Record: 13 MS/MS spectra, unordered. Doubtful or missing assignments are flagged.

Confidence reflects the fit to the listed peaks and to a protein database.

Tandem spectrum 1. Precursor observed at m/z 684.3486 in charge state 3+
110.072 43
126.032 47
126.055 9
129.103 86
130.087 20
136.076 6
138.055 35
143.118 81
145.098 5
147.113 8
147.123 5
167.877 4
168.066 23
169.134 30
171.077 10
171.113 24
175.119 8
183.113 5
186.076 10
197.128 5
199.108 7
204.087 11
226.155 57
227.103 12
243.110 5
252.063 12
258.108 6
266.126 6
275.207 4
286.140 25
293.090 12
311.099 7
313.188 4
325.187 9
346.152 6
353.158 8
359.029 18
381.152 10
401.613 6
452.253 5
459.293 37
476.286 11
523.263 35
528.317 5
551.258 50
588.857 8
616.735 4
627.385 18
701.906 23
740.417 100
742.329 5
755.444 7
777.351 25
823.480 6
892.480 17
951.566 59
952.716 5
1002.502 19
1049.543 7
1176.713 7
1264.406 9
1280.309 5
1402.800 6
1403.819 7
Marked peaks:
mz,ion
147.113,y1
275.207,y2
459.293,y4
1049.543,y9
171.113,b2
286.140,b3
551.258,b6
777.351,b8
1002.502,b10
129.103,y1-H2O
130.087,y1-NH3
528.317,y5-H3PO4
627.385,y6-H3PO4
755.444,y7-H3PO4
951.566,y9-H3PO4
476.286,y9-H3PO4 2+
1176.713,y11-H3PO4
588.857,y11-H3PO4 2+
1402.800,y13-H3PO4
701.906,y13-H3PO4 2+
143.118,a2
523.263,a6
169.134,internal PV-CO
197.128,internal PV
199.108,internal PE-CO
226.155,internal PK
227.103,internal PE
266.126,internal AGH
313.188,internal PSK
325.187,internal PVQ
381.152,internal DAGH
452.253,internal PEPK
110.072,H immonium
Leading candidate: GLDAGHPEPKPVQVS[+79.9663]PSKK (confidence 99%)
Mods: phosphorylation on S15 | Chemical formula: C87H144N25O30P | Monoisotopic mass: 2050.0249 Da | Bond coverage: 8 of 18 | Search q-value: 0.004 | Measured neutral mass: 2050.024 Da

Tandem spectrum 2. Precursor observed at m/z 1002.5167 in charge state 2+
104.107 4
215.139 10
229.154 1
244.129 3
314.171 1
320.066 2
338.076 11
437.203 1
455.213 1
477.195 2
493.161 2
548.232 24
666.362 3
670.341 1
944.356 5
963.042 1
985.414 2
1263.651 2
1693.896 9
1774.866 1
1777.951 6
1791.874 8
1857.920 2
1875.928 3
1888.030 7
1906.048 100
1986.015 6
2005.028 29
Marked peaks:
mz,ion
1263.651,y10
1791.874,y15
1857.920,b16
1693.896,y15-H3PO4
1774.866,y15-NH3
Leading candidate: VLPSSQEPGELRQS[+79.9663]LRK (confidence 50%)
Measured neutral mass: 2003.019 Da

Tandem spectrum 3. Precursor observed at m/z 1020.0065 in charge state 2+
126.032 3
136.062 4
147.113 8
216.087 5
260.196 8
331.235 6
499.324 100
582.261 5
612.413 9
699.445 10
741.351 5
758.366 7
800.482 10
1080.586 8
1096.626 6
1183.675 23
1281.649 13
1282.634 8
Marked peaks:
mz,ion
147.113,y1
260.196,y2
331.235,y3
499.324,y5
612.413,y6
699.445,y7
800.482,y8
1080.586,y10
1281.649,y12
758.366,b8
1096.626,y11-H3PO4
1183.675,y12-H3PO4
741.351,b8-NH3
Leading candidate: ALDGSSNLSNS[+79.9663]LTSLPAAIK (confidence 80%); or ALDGSSNLS[+79.9663]NSLTSLPAAIK (confidence 15%)
The peaks do not settle the modification site.
Measured neutral mass: 2037.998 Da

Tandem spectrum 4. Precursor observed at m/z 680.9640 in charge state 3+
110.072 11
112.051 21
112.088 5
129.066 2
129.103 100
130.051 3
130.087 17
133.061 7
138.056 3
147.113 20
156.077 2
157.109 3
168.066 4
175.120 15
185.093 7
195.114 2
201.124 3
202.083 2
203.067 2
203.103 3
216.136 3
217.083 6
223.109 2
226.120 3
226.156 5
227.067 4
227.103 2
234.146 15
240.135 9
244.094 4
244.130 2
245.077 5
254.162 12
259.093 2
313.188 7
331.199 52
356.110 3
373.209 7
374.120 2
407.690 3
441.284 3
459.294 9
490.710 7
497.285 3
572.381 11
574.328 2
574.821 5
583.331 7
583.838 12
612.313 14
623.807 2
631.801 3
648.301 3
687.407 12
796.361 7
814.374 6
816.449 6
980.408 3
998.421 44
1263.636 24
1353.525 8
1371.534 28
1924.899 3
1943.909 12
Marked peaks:
mz,ion
147.113,y1
234.146,y2
331.199,y3
459.294,y4
572.381,y5
687.407,y6
816.449,y7
254.162,b2
497.285,b4
612.313,b5
814.374,b7
407.690,b7 2+
129.103,y1-H2O
130.087,y1-NH3
216.136,y2-H2O
313.188,y3-H2O
441.284,y4-H2O
796.361,b7-H2O
998.421,b9-H3PO4
1371.534,b12-H3PO4
648.301,precursor-H3PO4 3+
185.093,internal PS
203.067,internal DS
217.083,internal DE-CO
226.156,internal PK
227.067,internal DE-H2O
244.130,internal KD
245.077,internal DE
259.093,internal EE
356.110,internal DEE-H2O
374.120,internal DEE
112.088,R-NH3 immonium
Leading candidate: RPKDDSDS[+79.9663]DEEDIKPSK (confidence 98%)
Mods: phosphorylation on S8 | Chemical formula: C79H130N23O38P | Monoisotopic mass: 2039.8685 Da | Bond coverage: 11 of 16 | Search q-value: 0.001 | Measured neutral mass: 2039.870 Da

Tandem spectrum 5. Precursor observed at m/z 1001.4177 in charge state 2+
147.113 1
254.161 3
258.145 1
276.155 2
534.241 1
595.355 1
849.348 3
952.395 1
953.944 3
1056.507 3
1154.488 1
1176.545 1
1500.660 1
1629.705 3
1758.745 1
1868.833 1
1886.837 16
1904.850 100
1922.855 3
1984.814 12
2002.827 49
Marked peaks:
mz,ion
147.113,y1
1176.545,y11
Leading candidate: GSSEVQS[+79.9663]ADGQEEGEVVSK (confidence 30%); or GSS[+79.9663]EVQSADGQEEGEVVSK (confidence 15%); or GS[+79.9663]SEVQSADGQEEGEVVSK (confidence 5%); or GSSEVQSADGQEEGEVVS[+79.9663]K (confidence 5%)
The peaks do not settle the modification site.
Measured neutral mass: 2000.821 Da

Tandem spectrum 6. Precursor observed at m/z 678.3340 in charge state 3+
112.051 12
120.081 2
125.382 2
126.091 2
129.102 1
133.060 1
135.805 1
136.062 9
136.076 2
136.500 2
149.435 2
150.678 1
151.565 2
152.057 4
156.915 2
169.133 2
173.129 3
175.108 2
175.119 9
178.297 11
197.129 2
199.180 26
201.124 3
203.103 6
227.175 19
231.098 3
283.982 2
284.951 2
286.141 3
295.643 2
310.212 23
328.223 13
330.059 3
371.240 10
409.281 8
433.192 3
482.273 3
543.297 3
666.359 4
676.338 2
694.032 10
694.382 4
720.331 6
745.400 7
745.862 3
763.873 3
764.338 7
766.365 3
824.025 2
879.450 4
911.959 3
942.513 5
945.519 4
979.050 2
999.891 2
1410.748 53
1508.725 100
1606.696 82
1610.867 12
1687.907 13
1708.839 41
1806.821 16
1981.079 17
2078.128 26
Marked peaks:
mz,ion
175.119,y1
371.240,y3
764.338,y6
1606.696,y13
1806.821,y15
227.175,b2
328.223,b3
666.359,y6-H3PO4
1508.725,y13-H3PO4
1708.839,y15-H3PO4
310.212,b3-H2O
409.281,b4-H2O
199.180,a2
169.133,internal VP-CO
173.129,internal TV-CO
197.129,internal VP
201.124,internal TV
482.273,internal PVER
Leading candidate: IITVPVERPPS[+79.9663]PES[+79.9663]PVR (confidence 90%)
Mods: phosphorylation on S11 and phosphorylation on S14 | Chemical formula: C84H143N23O31P2 | Monoisotopic mass: 2031.9796 Da | Bond coverage: 6 of 16 | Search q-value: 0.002 | Measured neutral mass: 2031.980 Da

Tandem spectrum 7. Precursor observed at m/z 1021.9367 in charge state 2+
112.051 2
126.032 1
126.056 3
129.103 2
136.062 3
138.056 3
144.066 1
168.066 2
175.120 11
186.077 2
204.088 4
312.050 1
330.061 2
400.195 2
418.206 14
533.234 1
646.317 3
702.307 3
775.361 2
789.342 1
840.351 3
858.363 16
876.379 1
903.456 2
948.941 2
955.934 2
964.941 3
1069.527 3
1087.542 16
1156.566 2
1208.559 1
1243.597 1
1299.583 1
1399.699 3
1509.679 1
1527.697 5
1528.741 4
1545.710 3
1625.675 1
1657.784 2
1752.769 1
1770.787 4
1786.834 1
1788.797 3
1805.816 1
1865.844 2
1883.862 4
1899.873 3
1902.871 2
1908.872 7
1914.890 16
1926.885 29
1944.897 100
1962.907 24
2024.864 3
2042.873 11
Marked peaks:
mz,ion
175.120,y1
418.206,y3
533.234,y4
646.317,y5
775.361,y6
903.456,y7
1087.542,y9
702.307,b6
789.342,b7
1625.675,b14
400.195,y3-H2O
1069.527,y9-H2O
1156.566,y10-H3PO4
1243.597,y11-H3PO4
1399.699,y12-H3PO4
1528.741,y13-H3PO4
1657.784,y14-H3PO4
1786.834,y15-H3PO4
858.363,b8-H3PO4
1299.583,b12-H3PO4
1527.697,b14-H3PO4
1770.787,b16-H3PO4
2042.873,precursor
Leading candidate: GTEEERSS[+79.9663]PSKEIDQDR (confidence 95%)
Mods: phosphorylation on S8 | Chemical formula: C77H128N25O38P | Monoisotopic mass: 2041.8590 Da | Bond coverage: 9 of 16 | Measured neutral mass: 2041.859 Da

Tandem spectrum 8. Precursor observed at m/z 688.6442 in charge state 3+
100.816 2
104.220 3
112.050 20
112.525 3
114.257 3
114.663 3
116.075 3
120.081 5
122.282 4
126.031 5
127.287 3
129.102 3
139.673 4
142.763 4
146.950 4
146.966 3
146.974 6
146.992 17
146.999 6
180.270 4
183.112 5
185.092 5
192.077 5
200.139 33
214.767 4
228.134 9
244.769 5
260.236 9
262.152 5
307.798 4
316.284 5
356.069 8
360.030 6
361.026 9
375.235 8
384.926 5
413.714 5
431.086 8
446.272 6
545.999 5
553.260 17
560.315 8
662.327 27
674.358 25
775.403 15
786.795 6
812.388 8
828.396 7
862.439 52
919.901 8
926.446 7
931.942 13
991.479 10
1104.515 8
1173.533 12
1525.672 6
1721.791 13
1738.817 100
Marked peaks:
mz,ion
262.152,y2
375.235,y3
446.272,y4
560.315,y5
674.358,y6
775.403,y7
862.439,y8
991.479,y9
228.134,b2
662.327,b5
812.388,y14-H3PO4 2+
1738.817,y15-H3PO4
926.446,y16-H3PO4 2+
828.396,b7-H3PO4
1104.515,b9-H3PO4
200.139,a2
120.081,F immonium
Leading candidate: NLDRYPS[+79.9663]FESTNNALSR (confidence 99%)
Mods: phosphorylation on S7 | Chemical formula: C84H131N26O33P | Monoisotopic mass: 2062.9109 Da | Bond coverage: 10 of 16 | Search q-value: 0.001 | Measured neutral mass: 2062.911 Da

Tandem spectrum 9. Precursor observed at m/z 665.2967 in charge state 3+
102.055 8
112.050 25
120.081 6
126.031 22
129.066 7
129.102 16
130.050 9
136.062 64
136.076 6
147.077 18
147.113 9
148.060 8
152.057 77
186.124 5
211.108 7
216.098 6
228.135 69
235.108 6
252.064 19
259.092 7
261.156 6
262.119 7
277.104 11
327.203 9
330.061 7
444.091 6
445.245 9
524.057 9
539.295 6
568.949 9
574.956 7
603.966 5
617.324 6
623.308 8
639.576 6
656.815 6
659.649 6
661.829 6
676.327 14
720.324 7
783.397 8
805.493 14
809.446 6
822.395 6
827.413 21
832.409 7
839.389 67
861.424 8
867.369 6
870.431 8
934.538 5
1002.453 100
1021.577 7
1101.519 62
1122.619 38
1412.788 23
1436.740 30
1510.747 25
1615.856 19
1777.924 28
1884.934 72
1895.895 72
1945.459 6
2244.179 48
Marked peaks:
mz,ion
147.113,y1
805.493,y7
934.538,y8
1021.577,y9
1122.619,y10
1436.740,y13
783.397,y14 2+
870.431,y16 2+
129.102,y1-H2O
617.324,y11-H2O 2+
861.424,y16-H2O 2+
102.055,E immonium
120.081,F immonium
Leading candidate: S[+79.9663]SSSENAETSENGFVLKK (confidence 40%); or SSS[+79.9663]SENAETSENGFVLKK (confidence 20%); or SS[+79.9663]SSENAETSENGFVLKK (confidence 20%); or SSSS[+79.9663]ENAETSENGFVLKK (confidence 10%)
The peaks do not settle the modification site.
Measured neutral mass: 1992.868 Da

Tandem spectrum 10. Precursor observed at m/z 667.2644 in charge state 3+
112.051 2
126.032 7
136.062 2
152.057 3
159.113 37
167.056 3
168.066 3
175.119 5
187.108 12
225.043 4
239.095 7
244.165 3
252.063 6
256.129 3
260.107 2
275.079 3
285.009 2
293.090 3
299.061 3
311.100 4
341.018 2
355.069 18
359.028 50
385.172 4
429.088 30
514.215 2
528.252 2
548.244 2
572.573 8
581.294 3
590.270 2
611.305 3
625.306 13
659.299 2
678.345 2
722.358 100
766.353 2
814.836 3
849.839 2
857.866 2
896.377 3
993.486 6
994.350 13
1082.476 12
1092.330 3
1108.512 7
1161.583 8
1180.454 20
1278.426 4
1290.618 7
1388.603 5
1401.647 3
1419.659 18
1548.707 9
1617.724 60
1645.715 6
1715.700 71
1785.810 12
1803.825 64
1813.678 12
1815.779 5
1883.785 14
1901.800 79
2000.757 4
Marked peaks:
mz,ion
175.119,y1
528.252,y4
625.306,y5
722.358,y6
993.486,y8
1108.512,y9
611.305,y10 2+
1388.603,y11
1813.678,y14
187.108,b2
1278.426,b10
1290.618,y11-H3PO4
1419.659,y12-H3PO4
1548.707,y13-H3PO4
814.836,y13-H2O 2+
1715.700,y14-H3PO4
256.129,b3-H3PO4
385.172,b4-H3PO4
514.215,b5-H3PO4
1180.454,b10-H3PO4
159.113,a2
548.244,internal PPTHD
Leading candidate: SVS[+79.9663]EES[+79.9663]IDRDPPTHDR (confidence 98%)
Mods: phosphorylation on S3 and phosphorylation on S6 | Chemical formula: C74H120N24O37P2 | Monoisotopic mass: 1998.7721 Da | Bond coverage: 9 of 15 | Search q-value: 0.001 | Measured neutral mass: 1998.771 Da

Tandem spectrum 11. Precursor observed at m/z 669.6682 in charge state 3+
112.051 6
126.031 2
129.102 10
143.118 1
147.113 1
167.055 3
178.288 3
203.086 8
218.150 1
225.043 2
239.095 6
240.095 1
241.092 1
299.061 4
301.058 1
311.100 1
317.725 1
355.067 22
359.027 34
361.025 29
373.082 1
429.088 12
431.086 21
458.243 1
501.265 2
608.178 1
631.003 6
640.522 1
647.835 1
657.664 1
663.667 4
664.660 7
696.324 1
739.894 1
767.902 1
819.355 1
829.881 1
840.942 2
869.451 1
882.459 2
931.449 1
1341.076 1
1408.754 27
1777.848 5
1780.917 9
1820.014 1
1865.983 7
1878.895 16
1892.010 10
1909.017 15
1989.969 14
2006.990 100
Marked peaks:
mz,ion
147.113,y1
218.150,y2
1408.754,y13
1777.848,y16
1878.895,y17
696.324,b12 2+
129.102,y1-H2O
647.835,y12-NH3 2+
1780.917,y17-H3PO4
501.265,b5-H3PO4
829.881,b15-H2O 2+
663.667,precursor-H2O 3+
2006.990,precursor
Leading candidate: KTTTS[+79.9663]PPRQNAEPTSLAK (confidence 45%); or KTTTSPPRQNAEPTS[+79.9663]LAK (confidence 10%); or KTT[+79.9663]TSPPRQNAEPTSLAK (confidence 10%); or KTTT[+79.9663]SPPRQNAEPTSLAK (confidence 10%)
The peaks do not settle the modification site.
Measured neutral mass: 2005.983 Da

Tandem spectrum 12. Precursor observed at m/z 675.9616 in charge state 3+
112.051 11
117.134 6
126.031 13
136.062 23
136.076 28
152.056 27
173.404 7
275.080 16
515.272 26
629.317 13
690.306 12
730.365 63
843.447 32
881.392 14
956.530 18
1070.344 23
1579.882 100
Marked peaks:
mz,ion
515.272,y4
629.317,y5
730.365,y6
843.447,y7
956.530,y8
1070.344,b8
136.076,Y immonium
Leading candidate: EHS[+79.9663]DTQYEILTNPGWR (confidence 50%); or EHSDT[+79.9663]QYEILTNPGWR (confidence 20%); or EHSDTQY[+79.9663]EILTNPGWR (confidence 20%)
The peaks do not settle the modification site.
Measured neutral mass: 2024.863 Da

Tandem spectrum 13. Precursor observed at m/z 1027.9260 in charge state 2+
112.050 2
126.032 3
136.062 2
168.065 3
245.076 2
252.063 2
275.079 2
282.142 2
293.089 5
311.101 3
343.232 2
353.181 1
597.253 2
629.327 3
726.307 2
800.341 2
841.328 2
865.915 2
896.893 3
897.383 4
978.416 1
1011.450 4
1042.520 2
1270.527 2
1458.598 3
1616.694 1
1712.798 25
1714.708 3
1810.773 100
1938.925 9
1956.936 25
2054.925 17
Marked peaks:
mz,ion
343.232,y3
726.307,y6
841.328,y7
1011.450,y9
1270.527,y12
1458.598,y14
1616.694,y16
1810.773,y18
245.076,b2
597.253,b6
1712.798,y18-H3PO4
896.893,y18-H2O 2+
897.383,y18-NH3 2+
353.181,internal PPSA
Leading candidate: DEPPSATSGSDGIDTDS[+79.9663]PVK (confidence 80%); or DEPPSATSGSDGIDT[+79.9663]DSPVK (confidence 10%)
The peaks do not settle the modification site.
Measured neutral mass: 2053.837 Da

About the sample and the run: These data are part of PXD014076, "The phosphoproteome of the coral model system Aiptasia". Sampled organism(s): Exaiptasia diaphana. Urea lysis, FASP trypsin/Lys-C digestion, high pH reversed-phase fractionation, TiO2 phosphopeptide enrichment, nanoLC on C18 with Q Exactive HF (DDA) or Orbitrap Fusion Lumos (DIA). Peptides were generated by digestion with trypsin. Note that fragments of known charge are reported as if singly charged.